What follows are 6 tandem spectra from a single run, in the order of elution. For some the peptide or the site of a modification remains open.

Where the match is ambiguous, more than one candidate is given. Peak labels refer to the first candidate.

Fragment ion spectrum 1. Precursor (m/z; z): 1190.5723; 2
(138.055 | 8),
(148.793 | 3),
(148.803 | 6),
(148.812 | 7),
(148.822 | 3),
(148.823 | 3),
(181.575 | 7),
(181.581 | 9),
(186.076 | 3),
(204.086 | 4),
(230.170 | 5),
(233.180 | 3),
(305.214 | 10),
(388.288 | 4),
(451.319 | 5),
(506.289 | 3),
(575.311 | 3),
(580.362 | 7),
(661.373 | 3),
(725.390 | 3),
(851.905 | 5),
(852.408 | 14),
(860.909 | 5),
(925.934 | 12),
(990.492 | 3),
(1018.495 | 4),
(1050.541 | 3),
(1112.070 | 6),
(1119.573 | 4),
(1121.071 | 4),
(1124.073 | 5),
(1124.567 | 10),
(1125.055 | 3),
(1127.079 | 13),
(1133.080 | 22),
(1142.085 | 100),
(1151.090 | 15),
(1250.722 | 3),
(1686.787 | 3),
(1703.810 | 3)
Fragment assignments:
451.319,y1+
580.362,y2+
1050.541,y7+
725.390,y10++
506.289,b2+
575.311,b3-H3PO4+
851.905,b13-H3PO4++
305.214,whole tag
Candidates:
1. [TMTpro]-NSS[Phospho]EERSRPNSGDEK[TMTpro] (prob. 0.60)
2. [TMTpro]-NSSEERS[Phospho]RPNSGDEK[TMTpro] (prob. 0.25)
3. another sequence or form (prob. 0.15)
The doubt is over which residue is modified.
Observed mass: 2379.130 Da

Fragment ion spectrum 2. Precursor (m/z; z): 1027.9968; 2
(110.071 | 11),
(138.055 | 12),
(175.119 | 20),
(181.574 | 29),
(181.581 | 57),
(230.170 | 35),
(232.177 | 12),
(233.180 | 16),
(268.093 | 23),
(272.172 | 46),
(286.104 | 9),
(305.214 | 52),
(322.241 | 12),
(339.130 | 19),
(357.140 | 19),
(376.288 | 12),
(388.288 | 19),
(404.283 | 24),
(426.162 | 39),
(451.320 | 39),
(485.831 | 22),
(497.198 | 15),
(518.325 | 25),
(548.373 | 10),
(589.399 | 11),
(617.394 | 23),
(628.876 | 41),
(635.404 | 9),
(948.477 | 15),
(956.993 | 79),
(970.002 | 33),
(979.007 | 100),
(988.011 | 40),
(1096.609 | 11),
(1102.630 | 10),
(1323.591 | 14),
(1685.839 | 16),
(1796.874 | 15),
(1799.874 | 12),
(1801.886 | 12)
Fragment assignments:
175.119,y1+
272.172,y2+
404.283,b1+
518.325,b2+
617.394,b3+
1685.839,b13-H3PO4+
376.288,a1+
589.399,a3+
979.007,parent-H3PO4++
305.214,whole tag
Candidates:
1. [TMTpro]-VNVPEESRNGETS[Phospho]PR (prob. 0.85)
2. another sequence or form (prob. 0.15)
PTMs: a TMTpro tag on the N-terminus and phosphorylation on S13
Calculated monoisotopic mass: 2053.9755 Da
Observed mass: 2053.979 Da

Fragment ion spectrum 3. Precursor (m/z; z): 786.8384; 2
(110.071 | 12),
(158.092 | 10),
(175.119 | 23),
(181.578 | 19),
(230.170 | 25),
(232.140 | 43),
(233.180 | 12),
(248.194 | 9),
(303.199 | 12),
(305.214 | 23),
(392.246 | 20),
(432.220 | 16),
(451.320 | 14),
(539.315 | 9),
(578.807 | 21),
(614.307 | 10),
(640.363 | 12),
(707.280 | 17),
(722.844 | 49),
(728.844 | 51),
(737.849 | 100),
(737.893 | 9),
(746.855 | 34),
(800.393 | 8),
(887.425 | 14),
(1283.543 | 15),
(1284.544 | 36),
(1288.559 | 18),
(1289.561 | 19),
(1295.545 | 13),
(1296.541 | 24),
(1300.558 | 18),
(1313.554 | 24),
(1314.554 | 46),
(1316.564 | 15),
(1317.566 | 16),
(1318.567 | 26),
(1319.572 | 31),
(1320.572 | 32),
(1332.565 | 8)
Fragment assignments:
175.119,y1+
232.140,y2+
432.220,y4+
392.246,b1+
539.315,b2+
640.363,b3+
800.393,b4+
887.425,b5+
158.092,y1-NH3+
737.849,parent-H3PO4++
305.214,whole tag
Candidates:
1. [TMTpro]-SFTC[Carbamidomethyl]SSS[Phospho]AEGR (prob. 0.70)
2. [TMTpro]-SFTC[Carbamidomethyl]SS[Phospho]SAEGR (prob. 0.25)
The doubt is over which residue is modified.
Observed mass: 1571.662 Da

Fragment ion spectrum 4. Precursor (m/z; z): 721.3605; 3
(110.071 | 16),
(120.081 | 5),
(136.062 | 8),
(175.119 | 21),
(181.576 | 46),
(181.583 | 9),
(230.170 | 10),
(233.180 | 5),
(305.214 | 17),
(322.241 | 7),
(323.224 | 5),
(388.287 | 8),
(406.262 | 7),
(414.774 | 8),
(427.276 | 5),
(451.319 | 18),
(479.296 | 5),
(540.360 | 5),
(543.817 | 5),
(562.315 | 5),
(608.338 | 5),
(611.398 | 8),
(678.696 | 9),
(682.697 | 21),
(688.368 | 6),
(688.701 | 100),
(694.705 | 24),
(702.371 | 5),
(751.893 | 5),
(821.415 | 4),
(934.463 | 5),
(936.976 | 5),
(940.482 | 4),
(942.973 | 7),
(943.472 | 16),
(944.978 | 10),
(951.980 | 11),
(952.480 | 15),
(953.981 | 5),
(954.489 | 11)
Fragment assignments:
175.119,y1+
414.774,y7++
479.296,y8++
543.817,y9++
608.338,y10++
751.893,y13++
406.262,b1+
427.276,y3-NH3+
540.360,y4-NH3+
611.398,y5-NH3+
562.315,b3-H3PO4+
688.701,parent-H3PO4+++
305.214,whole tag
Candidates:
1. [TMTpro]-TSS[Phospho]TGEEEESLAILRR (prob. 0.55)
2. [TMTpro]-TS[Phospho]STGEEEESLAILRR (prob. 0.30)
3. another sequence or form (prob. 0.15)
The doubt is over which residue is modified.
Observed mass: 2161.060 Da

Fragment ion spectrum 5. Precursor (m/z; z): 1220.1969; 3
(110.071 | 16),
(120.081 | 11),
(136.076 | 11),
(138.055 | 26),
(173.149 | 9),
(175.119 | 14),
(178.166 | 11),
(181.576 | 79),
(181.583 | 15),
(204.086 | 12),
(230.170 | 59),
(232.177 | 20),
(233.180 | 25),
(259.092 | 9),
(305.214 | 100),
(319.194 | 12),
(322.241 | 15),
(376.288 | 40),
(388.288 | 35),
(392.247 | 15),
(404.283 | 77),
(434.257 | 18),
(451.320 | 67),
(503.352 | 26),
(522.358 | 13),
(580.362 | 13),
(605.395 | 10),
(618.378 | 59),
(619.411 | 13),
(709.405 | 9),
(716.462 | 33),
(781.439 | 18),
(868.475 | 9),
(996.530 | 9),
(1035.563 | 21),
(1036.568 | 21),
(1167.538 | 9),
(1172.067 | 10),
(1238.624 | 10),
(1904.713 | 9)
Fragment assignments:
451.320,y1+
522.358,y2+
619.411,y3+
716.462,y4+
404.283,b1+
503.352,b2+
618.378,b3+
781.439,b4+
868.475,b5+
996.530,b6+
376.288,a1+
120.081,immonium F
136.076,immonium Y
305.214,whole tag
Candidates:
1. [TMTpro]-VVDYSQFQESDDADEDY[Phospho]GRDS[Phospho]GPPAK[TMTpro] (prob. 0.35)
2. [TMTpro]-VVDYSQFQES[Phospho]DDADEDYGRDS[Phospho]GPPAK[TMTpro] (prob. 0.30)
3. [TMTpro]-VVDYSQFQES[Phospho]DDADEDY[Phospho]GRDSGPPAK[TMTpro] (prob. 0.20)
The doubt is over which residue is modified.
Observed mass: 3657.569 Da

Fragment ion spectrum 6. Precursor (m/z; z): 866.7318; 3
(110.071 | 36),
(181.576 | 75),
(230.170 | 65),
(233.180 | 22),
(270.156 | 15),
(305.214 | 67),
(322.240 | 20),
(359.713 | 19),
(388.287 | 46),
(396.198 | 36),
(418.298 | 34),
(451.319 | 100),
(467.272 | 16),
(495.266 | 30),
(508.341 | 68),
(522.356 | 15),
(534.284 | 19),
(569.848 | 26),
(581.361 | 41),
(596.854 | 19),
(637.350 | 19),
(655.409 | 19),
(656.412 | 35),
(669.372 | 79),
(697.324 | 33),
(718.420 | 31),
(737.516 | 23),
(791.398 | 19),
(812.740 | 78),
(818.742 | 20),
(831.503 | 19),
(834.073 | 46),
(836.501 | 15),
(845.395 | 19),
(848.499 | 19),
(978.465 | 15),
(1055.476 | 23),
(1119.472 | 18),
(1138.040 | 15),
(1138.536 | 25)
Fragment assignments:
451.319,y1+
522.356,y2+
569.848,y7++
270.156,b2+
396.198,b4-H3PO4+
495.266,b5-H3PO4+
697.324,b7-H3PO4+
834.073,parent-H3PO4+++
305.214,whole tag
Candidates:
1. [Acetyl]-ARGS[Phospho]VSDEEM[Oxidation]MELREAFAK[TMTpro] (prob. 0.60)
2. [Acetyl]-ARGSVS[Phospho]DEEM[Oxidation]MELREAFAK[TMTpro] (prob. 0.20)
3. [Acetyl]-ARGSVS[Phospho]DEEMM[Oxidation]ELREAFAK[TMTpro] (prob. 0.10)
The doubt is over which residue is modified.
Observed mass: 2597.174 Da

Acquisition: Organism(s): Mus musculus. Sample details: material: bone marrow-derived macrophages. Proteolytic enzyme: trypsin. Instrument: Orbitrap Eclipse; fragmentation: HCD.